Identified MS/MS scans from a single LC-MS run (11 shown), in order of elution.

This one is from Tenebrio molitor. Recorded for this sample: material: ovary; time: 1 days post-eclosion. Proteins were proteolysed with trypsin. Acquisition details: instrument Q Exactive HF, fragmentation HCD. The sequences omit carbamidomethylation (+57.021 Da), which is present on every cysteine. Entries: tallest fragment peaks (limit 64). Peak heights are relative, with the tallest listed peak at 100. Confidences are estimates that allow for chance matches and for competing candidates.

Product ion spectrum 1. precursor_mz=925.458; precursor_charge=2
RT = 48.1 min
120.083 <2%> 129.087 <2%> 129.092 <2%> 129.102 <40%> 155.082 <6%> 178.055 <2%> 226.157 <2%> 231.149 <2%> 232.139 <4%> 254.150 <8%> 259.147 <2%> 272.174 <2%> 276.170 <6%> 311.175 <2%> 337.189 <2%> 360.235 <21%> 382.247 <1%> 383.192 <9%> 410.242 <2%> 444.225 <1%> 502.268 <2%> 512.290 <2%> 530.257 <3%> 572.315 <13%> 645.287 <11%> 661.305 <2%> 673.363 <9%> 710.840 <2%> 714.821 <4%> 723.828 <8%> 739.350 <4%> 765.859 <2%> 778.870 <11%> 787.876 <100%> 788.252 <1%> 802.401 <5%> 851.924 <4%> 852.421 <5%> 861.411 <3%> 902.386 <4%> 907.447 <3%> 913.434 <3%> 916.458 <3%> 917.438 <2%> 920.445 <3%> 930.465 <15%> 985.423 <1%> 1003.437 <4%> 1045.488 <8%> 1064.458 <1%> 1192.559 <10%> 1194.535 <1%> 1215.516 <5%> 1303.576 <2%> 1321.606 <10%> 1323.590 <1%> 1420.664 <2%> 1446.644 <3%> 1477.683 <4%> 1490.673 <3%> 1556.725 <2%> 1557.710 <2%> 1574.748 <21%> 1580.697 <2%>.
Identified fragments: Imm-F 120.083, y1-H2O 129.102, PG internal 155.082, KP internal 226.157, PGV internal 254.150, b2-NH3 259.147, b2 276.170, y3 360.235, KPGV internal 382.247, PGVE internal 383.192, b5-NH3 512.290, PGVEF internal 530.257, y5 572.315, PGVEFD internal 645.287, y11^2+ 661.305, y6 673.363, y12^2+ 710.840, y13^2+ 739.350, y14-H2O^2+ 778.870, y14^2+ 787.876, y7 802.401, y15^2+ 851.924, y15^2+ M+1 852.421, y8-NH3 913.434, parent-H2O^2+ 916.458, b8 920.445, y8 930.465, y9 1045.488, y10 1192.559, y11 1321.606, y12 1420.664, y13 1477.683, b13 1490.673, y14-H2O 1556.725, y14-NH3 1557.710, y14 1574.748
Peptide candidates:
- FKPGVEFDQETPDGRK 0.99
Modifications: none | Matched intensity: 83% | Cleavages seen: 12 of 15 | Protein: Fatty acid-binding protein, muscle (GEV33_010106, A0A8J6HDJ3)

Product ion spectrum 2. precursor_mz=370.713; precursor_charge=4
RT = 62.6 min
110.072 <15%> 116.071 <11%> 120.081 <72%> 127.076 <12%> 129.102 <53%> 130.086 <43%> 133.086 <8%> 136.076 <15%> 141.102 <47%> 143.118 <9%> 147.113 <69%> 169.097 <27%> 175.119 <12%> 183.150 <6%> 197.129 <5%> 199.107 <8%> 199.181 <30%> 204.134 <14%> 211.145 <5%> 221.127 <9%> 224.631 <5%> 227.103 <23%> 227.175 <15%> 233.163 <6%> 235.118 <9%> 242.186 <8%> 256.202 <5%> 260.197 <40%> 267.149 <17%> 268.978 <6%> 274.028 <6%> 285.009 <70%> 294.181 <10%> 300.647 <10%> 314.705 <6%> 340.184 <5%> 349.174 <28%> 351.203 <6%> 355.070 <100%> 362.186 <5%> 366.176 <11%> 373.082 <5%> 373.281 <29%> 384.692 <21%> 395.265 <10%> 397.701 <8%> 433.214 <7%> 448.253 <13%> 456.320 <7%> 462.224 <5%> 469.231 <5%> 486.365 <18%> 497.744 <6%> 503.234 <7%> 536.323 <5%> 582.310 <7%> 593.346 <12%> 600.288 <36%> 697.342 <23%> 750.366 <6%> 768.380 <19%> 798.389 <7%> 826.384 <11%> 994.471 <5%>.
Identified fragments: Imm-H 110.072, y1-H2O 129.102, y1-NH3 130.086, a2 141.102, y1 147.113, b2 169.097, y2-H2O 242.186, y2 260.197, PEL internal 340.184, HLD internal 366.176, y3 373.281, b7^2+ 384.692, PPHH internal 469.231, y4 486.365, b9^2+ 497.744, HHLD internal 503.234, PPHHL internal 582.310, PHHLD internal 600.288, PPHHLD internal 697.342, b7-H2O 750.366, b7 768.380, b9 994.471
Peptide candidates:
- APPHHLDPELLIK 0.99
Modifications: none | Matched intensity: 44% | Cleavages seen: 6 of 12 | Protein: PDZ domain-containing protein (GEV33_014073, A0A8J6L7F6)

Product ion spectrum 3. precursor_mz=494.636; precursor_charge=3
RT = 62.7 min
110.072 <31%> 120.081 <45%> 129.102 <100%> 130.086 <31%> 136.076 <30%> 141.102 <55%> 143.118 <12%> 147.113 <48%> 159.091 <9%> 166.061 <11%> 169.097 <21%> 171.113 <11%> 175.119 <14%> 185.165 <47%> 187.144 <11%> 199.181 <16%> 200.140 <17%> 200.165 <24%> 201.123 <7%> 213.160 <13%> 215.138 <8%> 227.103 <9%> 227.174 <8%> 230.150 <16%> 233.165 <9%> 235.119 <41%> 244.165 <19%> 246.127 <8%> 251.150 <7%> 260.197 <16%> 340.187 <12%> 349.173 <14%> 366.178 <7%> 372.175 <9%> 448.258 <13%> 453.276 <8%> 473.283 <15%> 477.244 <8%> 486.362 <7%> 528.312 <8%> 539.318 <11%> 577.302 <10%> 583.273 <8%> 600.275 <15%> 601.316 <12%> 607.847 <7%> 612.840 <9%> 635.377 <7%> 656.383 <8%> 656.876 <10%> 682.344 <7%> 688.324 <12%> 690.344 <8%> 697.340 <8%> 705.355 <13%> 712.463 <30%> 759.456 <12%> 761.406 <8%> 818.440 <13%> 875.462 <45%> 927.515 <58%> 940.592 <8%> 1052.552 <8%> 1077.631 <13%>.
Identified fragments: y1-H2O 129.102, y1-NH3 130.086, y1 147.113, a2 185.165, b2 213.160, y9^2+ 528.312, y11^2+ 635.377, y8 927.515
Peptide candidates:
- VLLTKPEVQEVVK 0.90
Modifications: none | Matched intensity: 28% | Cleavages seen: 4 of 12 | Protein: Uncharacterized protein (GEV33_011891, A0A8J6HBA9)

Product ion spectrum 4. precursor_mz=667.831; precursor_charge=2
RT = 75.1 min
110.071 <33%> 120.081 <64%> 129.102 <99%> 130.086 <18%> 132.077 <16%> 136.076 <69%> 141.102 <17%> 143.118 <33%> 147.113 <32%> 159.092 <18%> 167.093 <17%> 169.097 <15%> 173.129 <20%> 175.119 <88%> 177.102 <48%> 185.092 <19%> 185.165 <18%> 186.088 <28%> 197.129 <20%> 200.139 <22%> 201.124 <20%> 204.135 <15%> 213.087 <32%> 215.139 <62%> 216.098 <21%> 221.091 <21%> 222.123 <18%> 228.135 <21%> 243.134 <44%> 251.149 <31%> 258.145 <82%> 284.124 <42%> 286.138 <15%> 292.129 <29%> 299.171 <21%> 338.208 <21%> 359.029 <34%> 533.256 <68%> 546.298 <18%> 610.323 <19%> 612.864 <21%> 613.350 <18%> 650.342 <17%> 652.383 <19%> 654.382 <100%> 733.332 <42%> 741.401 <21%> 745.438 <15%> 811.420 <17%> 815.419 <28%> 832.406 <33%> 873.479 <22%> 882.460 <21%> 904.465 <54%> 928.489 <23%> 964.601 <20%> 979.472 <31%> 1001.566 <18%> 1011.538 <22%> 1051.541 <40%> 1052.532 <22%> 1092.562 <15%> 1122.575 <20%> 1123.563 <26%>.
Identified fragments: Imm-F 120.081, Imm-Y 136.076, y1 175.119, a2 185.092, b2 213.087, b3 284.124, y9^2+ 610.323, y4 613.350, y5 741.401, y6 904.465, y7 1051.541, y8 1122.575
Peptide candidates:
- DPAFYQFYKR 0.99
Modifications: none | Matched intensity: 24% | Cleavages seen: 7 of 9

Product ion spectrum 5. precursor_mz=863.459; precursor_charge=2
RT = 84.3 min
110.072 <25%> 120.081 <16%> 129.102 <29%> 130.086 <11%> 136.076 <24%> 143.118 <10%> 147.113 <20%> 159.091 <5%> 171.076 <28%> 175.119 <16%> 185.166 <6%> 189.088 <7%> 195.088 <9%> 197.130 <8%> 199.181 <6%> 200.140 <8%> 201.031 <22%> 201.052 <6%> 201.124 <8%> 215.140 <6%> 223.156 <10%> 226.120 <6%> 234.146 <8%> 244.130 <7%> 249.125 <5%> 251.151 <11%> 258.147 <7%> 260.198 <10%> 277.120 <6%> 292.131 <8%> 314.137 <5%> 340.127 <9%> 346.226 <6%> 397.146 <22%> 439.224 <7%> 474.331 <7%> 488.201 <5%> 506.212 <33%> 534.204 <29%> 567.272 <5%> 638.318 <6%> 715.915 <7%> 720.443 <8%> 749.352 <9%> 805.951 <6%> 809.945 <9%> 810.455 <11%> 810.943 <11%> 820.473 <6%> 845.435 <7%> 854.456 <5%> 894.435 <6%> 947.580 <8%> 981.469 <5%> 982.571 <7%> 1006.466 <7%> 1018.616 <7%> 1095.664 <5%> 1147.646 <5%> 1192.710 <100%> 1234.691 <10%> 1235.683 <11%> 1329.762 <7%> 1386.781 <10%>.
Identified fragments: Imm-H 110.072, Imm-Y 136.076, y1 175.119, b3 340.127, b4 397.146, a5 506.212, b5 534.204, b12^2+ 638.318, y6 720.443, y14^2+ 805.951, parent-H2O^2+ 854.456, y8 982.571, b9 1006.466, y9 1095.664, y10 1192.710, y11 1329.762, y12 1386.781
Peptide candidates:
- DSHGHPLYVGLVYIR 0.99
Modifications: none | Matched intensity: 43% | Cleavages seen: 9 of 14 | Protein: Uncharacterized protein (GEV33_013229, A0A8J6H805)

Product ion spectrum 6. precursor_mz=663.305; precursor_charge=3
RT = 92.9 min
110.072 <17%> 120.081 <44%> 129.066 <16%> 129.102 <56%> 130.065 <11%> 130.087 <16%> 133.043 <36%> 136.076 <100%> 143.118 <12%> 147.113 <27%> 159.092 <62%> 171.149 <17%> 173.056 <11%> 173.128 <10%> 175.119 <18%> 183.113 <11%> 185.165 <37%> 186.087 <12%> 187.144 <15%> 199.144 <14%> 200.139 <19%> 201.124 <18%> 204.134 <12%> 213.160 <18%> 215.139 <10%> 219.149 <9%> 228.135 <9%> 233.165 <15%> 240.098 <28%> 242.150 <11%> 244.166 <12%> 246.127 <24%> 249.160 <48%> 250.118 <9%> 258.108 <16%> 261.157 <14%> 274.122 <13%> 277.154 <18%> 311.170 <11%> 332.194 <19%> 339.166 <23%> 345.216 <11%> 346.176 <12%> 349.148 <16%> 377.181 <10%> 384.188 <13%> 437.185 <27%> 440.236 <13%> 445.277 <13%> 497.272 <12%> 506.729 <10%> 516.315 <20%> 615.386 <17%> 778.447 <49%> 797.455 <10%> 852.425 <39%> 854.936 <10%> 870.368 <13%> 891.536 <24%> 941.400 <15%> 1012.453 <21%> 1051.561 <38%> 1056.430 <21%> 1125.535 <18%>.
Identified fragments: Imm-H 110.072, y1-H2O 129.102, y1-NH3 130.087, Imm-C(cam) 133.043, Imm-Y 136.076, y1 147.113, Imm-W 159.092, b2 173.056, ANY internal 349.148, NYV internal 377.181, y8^2+ 506.729, y7 852.425, y8 1012.453, y9 1125.535
Peptide candidates:
- DGGWANYVICPEDQVHK 0.90
Modifications: only the fixed ones | Matched intensity: 33% | Cleavages seen: 5 of 16 | Protein: Uncharacterized protein (GEV33_011695, A0A8J6HA95)

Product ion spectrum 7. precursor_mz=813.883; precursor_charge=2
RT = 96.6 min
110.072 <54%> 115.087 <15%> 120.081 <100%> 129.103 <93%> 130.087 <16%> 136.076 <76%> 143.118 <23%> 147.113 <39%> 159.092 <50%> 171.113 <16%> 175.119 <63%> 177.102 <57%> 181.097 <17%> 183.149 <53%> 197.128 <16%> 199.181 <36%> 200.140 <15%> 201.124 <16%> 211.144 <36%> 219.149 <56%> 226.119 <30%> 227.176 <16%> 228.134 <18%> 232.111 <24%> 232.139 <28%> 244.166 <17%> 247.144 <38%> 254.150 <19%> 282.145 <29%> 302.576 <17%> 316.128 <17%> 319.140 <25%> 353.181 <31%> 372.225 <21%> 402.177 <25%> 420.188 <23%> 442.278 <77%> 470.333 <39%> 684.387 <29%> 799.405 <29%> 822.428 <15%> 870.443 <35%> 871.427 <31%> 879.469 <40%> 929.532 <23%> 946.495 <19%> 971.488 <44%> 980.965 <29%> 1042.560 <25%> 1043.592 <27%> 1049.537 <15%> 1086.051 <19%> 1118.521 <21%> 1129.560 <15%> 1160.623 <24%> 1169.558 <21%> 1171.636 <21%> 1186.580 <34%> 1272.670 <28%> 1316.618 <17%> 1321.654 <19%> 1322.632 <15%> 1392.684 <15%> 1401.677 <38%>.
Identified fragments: Imm-F 120.081, y1 175.119, a2 219.149, y2 232.139, b2 247.144, y4 442.278, y6 684.387, y7 799.405, y8 870.443, y9 971.488, y10 1118.521, y11-CH4SO 1169.558, y12-CH4SO 1316.618
Peptide candidates:
- VFFDM[Oxidation]TADNQPLGR 0.99
Modifications: oxidation on M5 | Matched intensity: 28% | Cleavages seen: 9 of 13 | Protein: peptidylprolyl isomerase (GEV33_011488, A0A8J6HAP7)

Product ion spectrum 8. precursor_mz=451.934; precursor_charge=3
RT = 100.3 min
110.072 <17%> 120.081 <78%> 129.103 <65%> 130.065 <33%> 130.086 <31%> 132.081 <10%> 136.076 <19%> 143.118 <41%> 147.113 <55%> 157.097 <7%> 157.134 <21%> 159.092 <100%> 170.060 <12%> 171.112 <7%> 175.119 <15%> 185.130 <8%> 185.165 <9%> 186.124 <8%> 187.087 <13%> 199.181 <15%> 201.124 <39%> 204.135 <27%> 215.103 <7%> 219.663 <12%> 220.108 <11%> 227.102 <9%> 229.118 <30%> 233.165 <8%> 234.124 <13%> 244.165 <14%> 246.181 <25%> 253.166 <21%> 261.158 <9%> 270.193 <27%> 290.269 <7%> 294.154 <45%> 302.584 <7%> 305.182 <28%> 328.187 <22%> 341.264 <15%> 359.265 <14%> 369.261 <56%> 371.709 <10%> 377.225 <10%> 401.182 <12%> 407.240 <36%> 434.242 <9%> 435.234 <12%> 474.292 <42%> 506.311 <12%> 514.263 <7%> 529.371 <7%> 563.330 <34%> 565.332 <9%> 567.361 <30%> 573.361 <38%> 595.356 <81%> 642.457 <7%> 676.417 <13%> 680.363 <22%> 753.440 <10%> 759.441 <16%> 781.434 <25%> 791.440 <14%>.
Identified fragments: y1-H2O 129.103, y1-NH3 130.086, y1 147.113, Imm-W 159.092, y2 246.181, b2-NH3 253.166, b2 270.193, VDL internal 328.187, a3 341.264, y3 359.265, b3 369.261, y6-NH3^2+ 371.709, WVD internal 401.182, y4 474.292, WVDL internal 514.263, a5 567.361, y5 573.361, b5 595.356, a6 753.440, y6 759.441, b6 781.434
Peptide candidates:
- LRVPEWVDLVK 0.99
Modifications: none | Matched intensity: 48% | Cleavages seen: 8 of 10 | Protein: 40S ribosomal protein S19a (GEV33_007416, A0A8J6LIV2)

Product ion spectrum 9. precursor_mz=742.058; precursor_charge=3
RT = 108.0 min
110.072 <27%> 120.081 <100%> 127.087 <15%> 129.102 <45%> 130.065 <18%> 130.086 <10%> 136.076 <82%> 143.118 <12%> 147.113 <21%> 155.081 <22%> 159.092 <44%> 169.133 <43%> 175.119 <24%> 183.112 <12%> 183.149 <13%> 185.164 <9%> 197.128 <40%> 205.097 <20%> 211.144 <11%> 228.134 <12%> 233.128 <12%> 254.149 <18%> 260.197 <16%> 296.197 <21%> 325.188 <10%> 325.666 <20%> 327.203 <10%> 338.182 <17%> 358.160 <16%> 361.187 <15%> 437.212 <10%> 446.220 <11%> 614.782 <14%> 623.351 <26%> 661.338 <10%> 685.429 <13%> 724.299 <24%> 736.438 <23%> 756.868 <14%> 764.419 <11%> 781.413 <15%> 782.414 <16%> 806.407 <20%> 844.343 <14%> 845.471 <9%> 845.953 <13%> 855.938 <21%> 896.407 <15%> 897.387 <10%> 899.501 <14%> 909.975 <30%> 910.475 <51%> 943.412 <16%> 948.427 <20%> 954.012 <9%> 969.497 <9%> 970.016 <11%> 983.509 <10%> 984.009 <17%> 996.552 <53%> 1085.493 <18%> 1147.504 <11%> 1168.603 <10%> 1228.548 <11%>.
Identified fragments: Imm-H 110.072, Imm-F 120.081, y1-H2O 129.102, y1-NH3 130.086, y1 147.113, b2 205.097, y2 260.197, PVV internal 296.197, y14^2+ 756.868, y15^2+ 806.407, y16^2+ 855.938, y9 948.427, y10 1085.493
Peptide candidates:
- FGLPVVVSINLHGNDSDAELK 0.90
Modifications: none | Matched intensity: 27% | Cleavages seen: 8 of 20 | Protein: C-1-tetrahydrofolate synthase, cytoplasmic (GEV33_003626, A0A8J6HR01)

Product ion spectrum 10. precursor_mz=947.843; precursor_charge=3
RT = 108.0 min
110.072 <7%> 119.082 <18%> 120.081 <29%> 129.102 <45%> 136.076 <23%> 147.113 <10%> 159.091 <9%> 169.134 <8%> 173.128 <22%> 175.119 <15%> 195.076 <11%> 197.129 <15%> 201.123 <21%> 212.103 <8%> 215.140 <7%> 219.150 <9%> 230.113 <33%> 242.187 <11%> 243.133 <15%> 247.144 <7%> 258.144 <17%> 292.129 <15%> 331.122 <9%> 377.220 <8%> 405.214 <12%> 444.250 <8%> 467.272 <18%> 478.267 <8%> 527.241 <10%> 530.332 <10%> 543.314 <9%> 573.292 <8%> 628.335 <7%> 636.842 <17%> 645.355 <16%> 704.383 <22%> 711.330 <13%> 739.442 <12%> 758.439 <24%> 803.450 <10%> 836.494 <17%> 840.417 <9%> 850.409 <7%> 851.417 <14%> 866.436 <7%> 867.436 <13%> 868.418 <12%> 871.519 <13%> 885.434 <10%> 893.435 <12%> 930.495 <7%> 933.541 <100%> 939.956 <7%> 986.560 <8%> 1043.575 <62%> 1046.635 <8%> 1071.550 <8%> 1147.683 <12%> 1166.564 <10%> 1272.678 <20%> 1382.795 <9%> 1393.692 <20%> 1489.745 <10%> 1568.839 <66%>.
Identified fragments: y1-H2O 129.102, y1 147.113, b2-H2O 197.129, b2 215.140, y2-H2O 242.187, y9^2+ 467.272, y5 543.314, y7 739.442, y8 836.494, b9-H2O 867.436, b9-NH3 868.418, b9 885.434, y18^2+ 930.495, y9 933.541, y10 1046.635, y11 1147.683, b12 1166.564
Peptide candidates:
- LTNGNTNGLPSPVTNDVTLPPPVEGPLK 0.90
Modifications: none | Matched intensity: 31% | Cleavages seen: 11 of 27 | Protein: Uncharacterized protein (GEV33_013945, A0A8J6L5X4)

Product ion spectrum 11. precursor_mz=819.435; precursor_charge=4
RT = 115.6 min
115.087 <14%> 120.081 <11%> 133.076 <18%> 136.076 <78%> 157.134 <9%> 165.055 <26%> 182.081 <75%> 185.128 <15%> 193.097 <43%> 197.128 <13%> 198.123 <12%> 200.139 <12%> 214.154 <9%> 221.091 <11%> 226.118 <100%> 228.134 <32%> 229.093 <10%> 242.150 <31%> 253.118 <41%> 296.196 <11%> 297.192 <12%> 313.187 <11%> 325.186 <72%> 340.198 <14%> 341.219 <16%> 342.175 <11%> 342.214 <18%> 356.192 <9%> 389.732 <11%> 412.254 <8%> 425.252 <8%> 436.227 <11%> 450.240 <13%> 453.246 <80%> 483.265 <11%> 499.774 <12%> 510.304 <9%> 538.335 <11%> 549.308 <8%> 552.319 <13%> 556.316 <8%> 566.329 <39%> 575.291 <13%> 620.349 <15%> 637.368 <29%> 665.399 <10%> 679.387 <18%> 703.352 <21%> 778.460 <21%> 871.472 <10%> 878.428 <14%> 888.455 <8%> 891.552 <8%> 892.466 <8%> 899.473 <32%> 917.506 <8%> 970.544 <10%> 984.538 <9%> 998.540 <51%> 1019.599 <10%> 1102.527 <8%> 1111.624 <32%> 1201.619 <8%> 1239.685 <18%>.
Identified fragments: Imm-Y 136.076, y1 182.081, a2 193.097, b2 221.091, y2 253.118, PVV internal 296.196, QLA internal 313.187, QPV internal 325.186, VLQ internal 341.219, LNN internal 342.175, NLQ internal 356.192, VQLA internal 412.254, b8^2+ 450.240, QVPQ internal 453.246, PTRQ internal 483.265, b9^2+ 499.774, b10^2+ 556.316, PQVQL internal 566.329, b5 575.291, b11^2+ 620.349, PQVQLA internal 637.368, PTRQPV internal 679.387, b6 703.352, a8 871.472, b17^2+ 888.455, b8 899.473, y8 917.506, a9 970.544, b9 998.540, b10 1111.624, b11 1239.685
Peptide candidates:
- GYPTRQPVVLQGTTGGYLNNLQVPQVQLAY 0.90
Modifications: none | Matched intensity: 61% | Cleavages seen: 11 of 29 | Protein: 56 kDa early-staged encapsulation-inducing protein (enp-2, Q9Y1W6)